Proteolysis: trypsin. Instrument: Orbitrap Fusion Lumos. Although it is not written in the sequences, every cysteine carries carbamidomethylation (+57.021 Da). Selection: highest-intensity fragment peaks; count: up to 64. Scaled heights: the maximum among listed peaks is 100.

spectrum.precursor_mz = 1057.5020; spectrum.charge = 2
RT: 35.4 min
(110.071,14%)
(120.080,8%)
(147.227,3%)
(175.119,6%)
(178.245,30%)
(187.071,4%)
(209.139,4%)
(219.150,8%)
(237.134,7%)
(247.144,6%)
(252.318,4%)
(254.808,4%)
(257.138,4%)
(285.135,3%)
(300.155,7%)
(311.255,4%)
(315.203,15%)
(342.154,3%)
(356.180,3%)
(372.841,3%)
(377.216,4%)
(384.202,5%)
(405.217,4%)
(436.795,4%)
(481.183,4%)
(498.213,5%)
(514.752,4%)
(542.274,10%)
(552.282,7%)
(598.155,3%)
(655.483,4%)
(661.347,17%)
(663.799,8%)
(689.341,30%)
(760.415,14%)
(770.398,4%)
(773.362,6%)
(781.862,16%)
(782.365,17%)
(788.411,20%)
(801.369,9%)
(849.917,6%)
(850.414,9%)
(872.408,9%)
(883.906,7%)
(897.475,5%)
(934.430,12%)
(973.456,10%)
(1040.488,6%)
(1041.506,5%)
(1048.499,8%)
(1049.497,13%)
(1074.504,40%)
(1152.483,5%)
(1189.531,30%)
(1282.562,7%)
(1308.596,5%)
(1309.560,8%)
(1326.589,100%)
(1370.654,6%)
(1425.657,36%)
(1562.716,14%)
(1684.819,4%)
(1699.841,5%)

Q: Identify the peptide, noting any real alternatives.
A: FVTGFHVHDTTAGFVCYR
ID confidence: 0.99

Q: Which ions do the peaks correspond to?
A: y_1 (175.119) | y_3 (498.213) | y_6 (801.369) | y_7 (872.408) | y_8 (973.456) | y_9 (1074.504) | y_10 (1189.531) | y_11 (1326.589) | y_11^2+ (663.799) | y_12 (1425.657) | y_13 (1562.716) | y_13^2+ (781.862) | y_15^2+ (883.906) | y_16^2+ (934.430) | b_2 (247.144) | b_4 (405.217) | b_5 (552.282) | b_6 (689.341) | b_7 (788.411) | b_9 (1040.488) | b_13 (1370.654) | y_3-17 (481.183) | y_11-17 (1309.560) | b_7-18 (770.398) | a_2 (219.150) | a_4 (377.216) | a_6 (661.347) | a_7 (760.415) | precursor-18^2+ (1048.499) | int. HV-28 (209.139) | int. HV (237.134) | int. FH-28 (257.138) | int. FH (285.135) | int. GFH (342.154) | int. FHV (384.202) | imm(H) (110.071) | imm(F) (120.080) | y_13^2+ 13C (782.365)